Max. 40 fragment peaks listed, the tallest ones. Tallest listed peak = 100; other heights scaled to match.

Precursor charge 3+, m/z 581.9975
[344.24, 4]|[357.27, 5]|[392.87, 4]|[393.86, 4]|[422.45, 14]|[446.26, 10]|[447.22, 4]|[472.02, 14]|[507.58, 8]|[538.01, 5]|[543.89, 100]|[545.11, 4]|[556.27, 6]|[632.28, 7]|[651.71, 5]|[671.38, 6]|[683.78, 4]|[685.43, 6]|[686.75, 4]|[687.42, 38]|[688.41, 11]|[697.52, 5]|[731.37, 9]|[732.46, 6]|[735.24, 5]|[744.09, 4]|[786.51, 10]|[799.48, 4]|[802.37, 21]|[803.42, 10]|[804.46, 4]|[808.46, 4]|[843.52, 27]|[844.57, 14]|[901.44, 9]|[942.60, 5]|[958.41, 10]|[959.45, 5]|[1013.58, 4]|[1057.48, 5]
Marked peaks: y6++ (344.24), y7++ (393.86), y8++ (422.45), y4 (446.26), y9++ (472.02), y10++ (507.58), y15+++ (543.89), b5 (632.28), y13++ (671.38), b13++ (685.43), y6 (687.42), y6 13C (688.41), b6 (731.37), y7 (786.51), b15++ (799.48), b7 (802.37), b7 13C (803.42), y8 (843.52), y8 13C (844.57), b8 (901.44), y9 (942.60), b9 (958.41), b9 13C (959.45), y10 (1013.58), b10 (1057.48)
Call: DMRQTVAVGVIKAVEK - firm, 99%
Modified residues: none
Elemental formula: C75H134N22O23S
Monoisotopic mass: 1742.9713 Da
Precursor mass error: -0.4 ppm
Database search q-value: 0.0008
Measured neutral mass: 1742.971 Da
Cleavage: one end was not made by the enzyme

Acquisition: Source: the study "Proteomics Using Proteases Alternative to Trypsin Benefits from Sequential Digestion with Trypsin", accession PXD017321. Species of origin: Schizosaccharomyces pombe OY26. Experimental condition: strain: oy26; material: whole cell lysate; extract: in-gel digest with AspN. The protease used was Asp-N. Acquisition: CID on LTQ Orbitrap Elite. Fragment m/z values are accurate only to about 0.5.